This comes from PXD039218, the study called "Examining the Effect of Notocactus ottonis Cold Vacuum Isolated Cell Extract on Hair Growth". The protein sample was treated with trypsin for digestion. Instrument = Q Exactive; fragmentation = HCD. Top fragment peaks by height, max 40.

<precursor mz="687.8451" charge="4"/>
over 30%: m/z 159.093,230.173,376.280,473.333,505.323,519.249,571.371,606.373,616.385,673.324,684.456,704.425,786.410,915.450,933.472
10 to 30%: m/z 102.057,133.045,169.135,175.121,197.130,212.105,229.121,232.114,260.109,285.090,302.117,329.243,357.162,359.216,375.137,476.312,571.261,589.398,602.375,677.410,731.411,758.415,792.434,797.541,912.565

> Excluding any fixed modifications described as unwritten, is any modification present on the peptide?
Yes, the peptide is modified: a TMT 6/10/11-plex tag on the N-terminus, carbamidomethylation on C2, carbamidomethylation on C9 and a TMT 6/10/11-plex tag on K20.

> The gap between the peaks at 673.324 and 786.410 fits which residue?
The two peaks differ by 113.086; this matches leucine or isoleucine (L/I), residue mass 113.084.

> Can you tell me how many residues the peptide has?
Number of residues: 20.

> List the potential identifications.
[TMT6plex]-EC[Carbamidomethyl]PGIEPVC[Carbamidomethyl]VDLGDWDATEK[TMT6plex], very high, 99%

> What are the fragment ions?
376.280 y1, 673.324 b4, 519.249 b2, 230.173 intact tag, 915.450 b6, 159.093 imm(W), 505.323 y2, 606.373 y3, 786.410 b5, 375.137 internal-C[Carbamidomethyl]VD, 677.410 y4, 359.216 b1, 758.415 a5, 357.162 internal-PVC[Carbamidomethyl], 102.057 imm(E), 133.045 imm(C(cam)), 571.261 internal-PVC[Carbamidomethyl]VD, 792.434 y5

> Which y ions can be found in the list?
y1, y2, y3, y4 and y5.